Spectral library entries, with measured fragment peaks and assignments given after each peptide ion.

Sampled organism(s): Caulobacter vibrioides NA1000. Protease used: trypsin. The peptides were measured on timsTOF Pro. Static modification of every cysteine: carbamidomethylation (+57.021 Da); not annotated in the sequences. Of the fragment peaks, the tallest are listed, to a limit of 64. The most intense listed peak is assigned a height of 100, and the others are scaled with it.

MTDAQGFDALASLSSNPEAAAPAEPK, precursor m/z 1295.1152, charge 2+
244.161 5 y2
355.200 3 y3-H2O
372.147 2
373.204 3 y3
376.129 2
391.171 2
400.142 3
405.141 2
419.160 2 b4
457.288 2
483.254 2
512.272 2
520.224 2
524.995 2
541.297 47 y5
542.291 7
542.311 3
547.226 9 b5
554.253 2
592.273 2
604.230 2 b6
612.335 20 y6
658.330 2
683.364 5 y7
717.283 2
751.309 5 b7
754.402 3 y8
781.407 2
806.329 3
862.459 2 y18++
866.341 10 b8
903.394 2
910.381 1
980.504 16 y10
982.455 2
990.333 3
999.349 2
1022.505 3
1050.452 17 b10
1086.025 2 y22++
1086.547 1
1095.555 4
1121.492 10 b11
1180.534 2
1181.588 10 y12
1268.107 2
1269.600 5
1269.640 2
1274.476 2
1277.610 2
1278.584 3
1282.313 2
1286.581 2 p-NH3++
1322.618 2
1381.730 3
1382.707 3
1390.637 2 b14-H2O
1410.665 2
1539.761 5 y16
1611.713 2
2242.113 4 y23
2571.241 5
2592.223 100
2594.239 31
Probability correct: 99%